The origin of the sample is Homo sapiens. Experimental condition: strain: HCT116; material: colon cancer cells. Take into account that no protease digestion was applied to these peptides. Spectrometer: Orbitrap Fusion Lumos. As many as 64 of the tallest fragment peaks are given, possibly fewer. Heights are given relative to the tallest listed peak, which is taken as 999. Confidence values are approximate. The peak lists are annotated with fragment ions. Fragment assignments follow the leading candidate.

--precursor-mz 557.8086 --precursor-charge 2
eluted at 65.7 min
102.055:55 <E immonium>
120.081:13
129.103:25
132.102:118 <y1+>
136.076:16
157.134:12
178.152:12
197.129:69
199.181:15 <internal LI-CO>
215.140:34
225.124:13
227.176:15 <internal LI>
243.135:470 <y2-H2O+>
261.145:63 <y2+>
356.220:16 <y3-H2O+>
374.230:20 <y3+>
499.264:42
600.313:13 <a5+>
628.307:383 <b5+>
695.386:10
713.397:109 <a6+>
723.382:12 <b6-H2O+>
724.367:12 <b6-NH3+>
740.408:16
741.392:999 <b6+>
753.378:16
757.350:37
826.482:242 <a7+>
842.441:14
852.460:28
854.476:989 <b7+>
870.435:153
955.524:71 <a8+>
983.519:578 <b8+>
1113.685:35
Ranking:
1. DLENRLIEL (confidence 65%)
2. VYHLDILEL (confidence 30%)
3. DLERNLIEL (confidence 5%)
Measured neutral mass: 1113.603 Da